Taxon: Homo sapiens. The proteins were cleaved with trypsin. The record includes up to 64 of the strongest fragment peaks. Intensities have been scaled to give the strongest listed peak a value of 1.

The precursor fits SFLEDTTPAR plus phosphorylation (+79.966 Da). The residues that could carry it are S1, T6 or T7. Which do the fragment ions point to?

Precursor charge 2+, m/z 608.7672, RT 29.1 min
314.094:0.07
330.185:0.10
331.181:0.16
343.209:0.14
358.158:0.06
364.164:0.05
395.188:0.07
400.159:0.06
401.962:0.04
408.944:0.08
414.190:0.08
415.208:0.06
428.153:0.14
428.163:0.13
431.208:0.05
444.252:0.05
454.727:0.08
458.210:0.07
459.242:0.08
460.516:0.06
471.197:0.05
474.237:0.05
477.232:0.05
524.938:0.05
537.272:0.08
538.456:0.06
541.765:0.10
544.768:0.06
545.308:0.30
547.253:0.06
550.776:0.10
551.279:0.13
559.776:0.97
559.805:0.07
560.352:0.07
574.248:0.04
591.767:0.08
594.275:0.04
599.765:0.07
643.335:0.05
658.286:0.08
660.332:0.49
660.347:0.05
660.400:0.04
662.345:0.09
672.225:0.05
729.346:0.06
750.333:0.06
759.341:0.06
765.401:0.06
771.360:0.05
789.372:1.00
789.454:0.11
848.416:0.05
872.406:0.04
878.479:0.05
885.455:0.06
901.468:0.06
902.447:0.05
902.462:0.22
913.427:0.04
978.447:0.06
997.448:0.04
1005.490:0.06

S1 bears the modification, and the peptide is S(+79.97)FLEDTTPAR. A modification at S1 accounts for y5 at 545.308, y6 at 660.332 and y7 at 789.372, whereas one at T6 does not. The evidence from y5 at 545.308, y6 at 660.332 and y7 at 789.372 fits S1 and not T7.

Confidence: 99%
Peak identities:
- y3 +PAR, 343.209
- y4 +T, 444.252
- y5 +T, 545.308
- y6 +D, 660.332
- y7 +E, 789.372
- y7 2+, 395.188
- y8 +L, 902.462
- b3 +S(+79.97)FL, 428.163
- b5 +ED, 672.225
- y7-H2O, 771.360
- b3-H3PO4, 330.185
- b5-H3PO4, 574.248
- a3, 400.159
- p-H3PO4 2+, 559.776
- p-H2O 2+, 599.765
- int. LED, 358.158